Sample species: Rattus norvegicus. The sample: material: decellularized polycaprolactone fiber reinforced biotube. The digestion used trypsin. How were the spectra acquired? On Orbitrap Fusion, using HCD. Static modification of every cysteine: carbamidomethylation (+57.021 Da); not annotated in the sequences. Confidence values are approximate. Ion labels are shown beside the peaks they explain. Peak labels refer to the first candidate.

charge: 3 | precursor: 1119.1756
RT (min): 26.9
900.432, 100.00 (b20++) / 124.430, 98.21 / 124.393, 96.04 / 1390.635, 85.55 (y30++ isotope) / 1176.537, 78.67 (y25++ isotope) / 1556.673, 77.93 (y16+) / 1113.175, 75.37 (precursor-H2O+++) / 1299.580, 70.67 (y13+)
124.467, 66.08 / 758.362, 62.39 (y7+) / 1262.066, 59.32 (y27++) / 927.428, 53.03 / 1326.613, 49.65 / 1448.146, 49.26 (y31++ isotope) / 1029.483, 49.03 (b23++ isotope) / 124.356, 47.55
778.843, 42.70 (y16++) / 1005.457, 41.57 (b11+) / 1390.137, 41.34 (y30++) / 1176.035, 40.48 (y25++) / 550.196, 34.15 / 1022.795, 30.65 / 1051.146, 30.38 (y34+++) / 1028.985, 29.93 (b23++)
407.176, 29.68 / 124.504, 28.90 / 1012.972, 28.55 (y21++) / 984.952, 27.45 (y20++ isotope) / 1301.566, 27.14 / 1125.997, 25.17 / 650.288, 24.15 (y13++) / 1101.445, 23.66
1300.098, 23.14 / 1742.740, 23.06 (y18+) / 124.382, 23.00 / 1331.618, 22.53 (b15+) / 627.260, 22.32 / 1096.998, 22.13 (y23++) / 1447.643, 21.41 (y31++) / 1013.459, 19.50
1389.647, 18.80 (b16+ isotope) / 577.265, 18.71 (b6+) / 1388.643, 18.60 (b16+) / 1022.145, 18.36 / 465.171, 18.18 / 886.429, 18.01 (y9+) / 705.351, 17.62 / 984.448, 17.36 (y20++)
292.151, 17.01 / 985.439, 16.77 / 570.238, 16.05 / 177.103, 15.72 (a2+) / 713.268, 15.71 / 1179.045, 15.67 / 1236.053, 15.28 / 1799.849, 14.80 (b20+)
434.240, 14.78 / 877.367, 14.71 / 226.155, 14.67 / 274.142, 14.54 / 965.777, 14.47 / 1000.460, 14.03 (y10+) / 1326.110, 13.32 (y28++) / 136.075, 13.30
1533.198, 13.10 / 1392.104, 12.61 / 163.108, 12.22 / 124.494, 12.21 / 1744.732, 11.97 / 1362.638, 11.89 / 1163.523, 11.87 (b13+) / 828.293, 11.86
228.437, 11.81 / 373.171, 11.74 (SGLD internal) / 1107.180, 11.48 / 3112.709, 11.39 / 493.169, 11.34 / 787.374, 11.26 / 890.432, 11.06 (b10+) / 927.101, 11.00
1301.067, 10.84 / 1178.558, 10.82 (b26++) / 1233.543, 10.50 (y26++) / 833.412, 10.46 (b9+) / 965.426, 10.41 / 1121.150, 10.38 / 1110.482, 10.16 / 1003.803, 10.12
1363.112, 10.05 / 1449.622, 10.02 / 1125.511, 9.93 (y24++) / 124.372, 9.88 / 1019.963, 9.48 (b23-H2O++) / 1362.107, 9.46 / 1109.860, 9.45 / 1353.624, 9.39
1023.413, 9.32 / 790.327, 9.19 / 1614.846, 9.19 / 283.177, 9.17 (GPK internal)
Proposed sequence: GFSGLDGAKGDTGPAGPKGEP(ox)GSP(ox)GENGAP(ox)GQMGPR
Estimated confidence: 0.30
Alternative assignments: GFSGLDGAKGDTGPAGPKGEP(ox)GSP(ox)GENGAPGQM(ox)GPR - 0.05
Positional isomers that this scan does not fully resolve.